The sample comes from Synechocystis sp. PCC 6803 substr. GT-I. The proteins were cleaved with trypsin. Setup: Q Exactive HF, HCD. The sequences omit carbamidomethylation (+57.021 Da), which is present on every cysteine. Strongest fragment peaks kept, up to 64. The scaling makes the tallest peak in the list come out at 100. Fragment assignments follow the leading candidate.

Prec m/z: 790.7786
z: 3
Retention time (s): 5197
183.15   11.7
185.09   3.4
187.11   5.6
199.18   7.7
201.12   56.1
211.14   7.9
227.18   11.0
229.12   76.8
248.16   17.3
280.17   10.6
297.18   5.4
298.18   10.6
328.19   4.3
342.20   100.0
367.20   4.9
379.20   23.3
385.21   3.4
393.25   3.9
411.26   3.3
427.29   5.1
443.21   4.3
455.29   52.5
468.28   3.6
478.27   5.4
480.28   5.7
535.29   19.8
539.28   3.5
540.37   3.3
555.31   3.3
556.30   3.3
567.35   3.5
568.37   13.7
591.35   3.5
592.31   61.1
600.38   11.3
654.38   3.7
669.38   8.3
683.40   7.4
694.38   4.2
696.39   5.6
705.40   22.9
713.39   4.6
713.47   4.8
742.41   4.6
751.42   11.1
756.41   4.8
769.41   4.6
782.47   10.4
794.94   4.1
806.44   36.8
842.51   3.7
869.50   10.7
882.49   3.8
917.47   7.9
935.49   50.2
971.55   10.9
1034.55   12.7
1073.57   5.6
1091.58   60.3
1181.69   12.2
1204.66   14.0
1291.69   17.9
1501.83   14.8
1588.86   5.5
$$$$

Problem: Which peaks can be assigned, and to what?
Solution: 248.16 (y2 +TK) | 379.20 (y3 +M) | 478.27 (y4 +V) | 535.29 (y5 +G) | 592.31 (y6 +G) | 705.40 (y7 +L) | 806.44 (y8 +T) | 935.49 (y9 +E) | 1034.55 (y10 +V) | 1091.58 (y11 +G) | 1204.66 (y12 +L) | 1291.69 (y13 +S) | 1501.83 (y15 +PL) | 751.42 (y15 2+) | 1588.86 (y16 +S) | 794.94 (y16 2+) | 229.12 (b2 +DI) | 342.20 (b3 +L) | 455.29 (b4 +L) | 568.37 (b5 +L) | 683.40 (b6 +D) | 782.47 (b7 +V) | 869.50 (b8 +S) | 917.47 (y9-H2O) | 1073.57 (y11-H2O) | 694.38 (y14-NH3 2+) | 742.41 (y15-H2O 2+) | 201.12 (a2) | 427.29 (a4) | 540.37 (a5) | 183.15 (internal-PL-CO) | 185.09 (internal-SP) | 187.11 (internal-VS) | 199.18 (internal-IL-CO) | 211.14 (internal-PL) | 227.18 (internal-IL) | 280.17 (internal-SPL-H2O) | 298.18 (internal-SPL) | 328.19 (internal-LDV) | 385.21 (internal-SPLS) | 411.26 (internal-PLSL) | 468.28 (internal-PLSLG) | 567.35 (internal-PLSLGV)

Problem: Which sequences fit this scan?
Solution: DILLLDVSPLSLGVETLGGVMTK
ID confidence: 99%
Alternatives: -